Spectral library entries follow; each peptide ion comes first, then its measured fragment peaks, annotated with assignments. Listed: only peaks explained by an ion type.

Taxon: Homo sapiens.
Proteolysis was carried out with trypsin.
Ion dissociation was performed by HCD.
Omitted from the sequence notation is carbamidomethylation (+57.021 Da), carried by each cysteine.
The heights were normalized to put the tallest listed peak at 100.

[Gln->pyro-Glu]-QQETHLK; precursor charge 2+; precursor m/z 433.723
74.061 / 15 "T immonium"
84.045 / 87 "a1"
84.082 / 97 "K-NH3 immonium"
86.097 / 76 "L/I immonium"
101.072 / 17 "Q immonium"
102.056 / 69 "E immonium"
110.072 / 100 "H immonium"
129.103 / 95 "y1-H2O"
130.087 / 45 "y1-NH3"
147.113 / 74 "y1"
212.103 / 23 "a2"
240.099 / 39 "b2"
260.198 / 28 "y2"
305.171 / 9 "y5-H2O²⁺"
350.146 / 9 "internal ETH-H2O"
352.114 / 9 "b3-NH3"
352.201 / 10 "internal THL"
368.157 / 9 "internal ETH"
369.695 / 12 "y6-NH3²⁺"
397.258 / 18 "y3"
425.213 / 23 "precursor-NH3²⁺"
498.305 / 15 "y4"
627.351 / 14 "y5"
Confidence: very strong

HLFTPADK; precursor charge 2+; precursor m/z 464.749
70.066 / 48 "P immonium"
74.061 / 5 "T immonium"
84.082 / 45 "K-NH3 immonium"
86.097 / 92 "L/I immonium"
88.040 / 6 "D immonium"
101.108 / 3 "K immonium"
110.072 / 100 "H immonium"
120.081 / 13 "F immonium"
129.103 / 49 "y1-H2O"
130.087 / 25 "y1-NH3"
141.103 / 6 "internal PA-CO"
147.113 / 36 "y1"
169.098 / 4 "internal PA"
223.156 / 51 "a2"
233.166 / 11 "internal LF-CO"
244.131 / 4 "y2-H2O"
251.151 / 50 "b2"
261.159 / 6 "internal LF"
262.140 / 20 "y2"
284.125 / 14 "internal PAD"
333.179 / 4 "y3"
380.209 / 9 "b3-H2O"
398.220 / 6 "b3"
412.223 / 5 "y4-H2O"
430.231 / 36 "y4"
481.255 / 9 "b4-H2O"
499.268 / 8 "b4"
531.279 / 6 "y5"
660.339 / 4 "y6-H2O"
678.347 / 13 "y6"
791.433 / 7 "y7"
Confidence: very strong

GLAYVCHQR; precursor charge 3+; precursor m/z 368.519
84.045 / 6 "Q-NH3 immonium"
86.097 / 99 "L/I immonium"
101.071 / 3 "Q immonium"
110.072 / 16 "H immonium"
112.088 / 6 "R-NH3 immonium"
133.044 / 4 "C(cam) immonium"
136.076 / 60 "Y immonium"
143.118 / 100 "a2"
171.113 / 20 "b2"
175.120 / 24 "y1"
207.114 / 45 "internal AY-CO"
220.622 / 4 "y3²⁺"
235.108 / 25 "internal AY"
235.145 / 15 "internal YV-CO"
263.139 / 3 "internal YV"
286.151 / 4 "y2-NH3"
298.096 / 5 "internal CH"
300.637 / 12 "y4²⁺"
303.178 / 10 "y2"
350.173 / 11 "y5²⁺"
423.206 / 3 "y3-NH3"
431.703 / 12 "y6²⁺"
440.238 / 19 "y3"
467.223 / 8 "y7²⁺"
583.241 / 5 "y4-NH3"
600.269 / 45 "y4"
699.337 / 30 "y5"
Confidence: very strong